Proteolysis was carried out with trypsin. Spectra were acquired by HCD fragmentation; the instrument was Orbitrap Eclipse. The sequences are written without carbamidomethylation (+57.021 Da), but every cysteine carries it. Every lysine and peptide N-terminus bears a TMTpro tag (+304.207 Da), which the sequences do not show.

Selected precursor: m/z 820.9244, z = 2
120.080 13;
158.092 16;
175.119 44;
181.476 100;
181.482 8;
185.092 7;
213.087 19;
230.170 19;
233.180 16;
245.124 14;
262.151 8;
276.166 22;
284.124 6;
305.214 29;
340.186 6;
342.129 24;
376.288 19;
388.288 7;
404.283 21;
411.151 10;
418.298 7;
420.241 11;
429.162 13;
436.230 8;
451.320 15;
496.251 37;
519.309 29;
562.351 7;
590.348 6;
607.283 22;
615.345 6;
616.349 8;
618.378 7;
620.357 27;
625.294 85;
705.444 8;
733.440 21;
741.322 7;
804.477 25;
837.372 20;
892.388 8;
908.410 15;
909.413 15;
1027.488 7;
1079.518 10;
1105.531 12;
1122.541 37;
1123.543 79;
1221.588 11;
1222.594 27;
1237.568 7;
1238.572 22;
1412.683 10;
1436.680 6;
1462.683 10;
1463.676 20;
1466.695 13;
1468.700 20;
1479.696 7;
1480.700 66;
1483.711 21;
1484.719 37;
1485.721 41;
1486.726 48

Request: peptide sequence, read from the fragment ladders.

Since the precursor at m/z 820.9244 has charge 2+, its neutral mass is 1639.834 Da.

Here is the y series, read from the C-terminus and starting from water plus a proton (19.018):
y1 175.119: +156.101 = R
y2 262.151: +87.032 = S
y4 496.251: +234.100 = perhaps A + Y, or F + S, or H + P (order unknown)
y5 625.294: +129.043 = E
y7 837.372: +212.078 = perhaps D + P (order unknown)
y8 908.410: +71.038 = A
y10 1122.541: +214.131 = perhaps L/I + T (order unknown)
y11 1237.568: +115.027 = D
MH+ - last y ion: 403.27 = V with the terminal +304.21

b ladder (N-terminus first), start = proton (1.007):
b1 404.283: +403.276 = V with the terminal +304.21
b2 519.309: +115.026 = D
b3 620.357: +101.048 = T
b4 733.440: +113.083 = L/I
b5 804.477: +71.037 = A

Partial sequence: VDTLA<gap 212.078>E<gap 234.100>SR. Read L as L or I.

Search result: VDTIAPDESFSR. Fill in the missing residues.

The gap of 212.078 is PD, calculated 212.080.
The gap of 234.100 is SF, calculated 234.100.
The peptide's calculated mass is 1639.838 Da.

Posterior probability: 0.99
Fragment assignments: {"y1": 175.119, "y2": 262.151, "y4": 496.251, "y5": 625.294, "y7": 837.372, "y8": 908.410, "y10": 1122.541, "y11": 1237.568, "b1": 404.283, "b2": 519.309, "b3": 620.357, "b4": 733.440, "b5": 804.477, "y1-NH3": 158.092, "y2-NH3": 245.124, "y5-H2O": 607.283, "a1": 376.288, "a4": 705.444, "int APD": 284.124, "int PDE": 342.129, "int PDES": 429.162, "imm F": 120.080, "cleaved tag": 305.214, "y8 M+1": 909.413}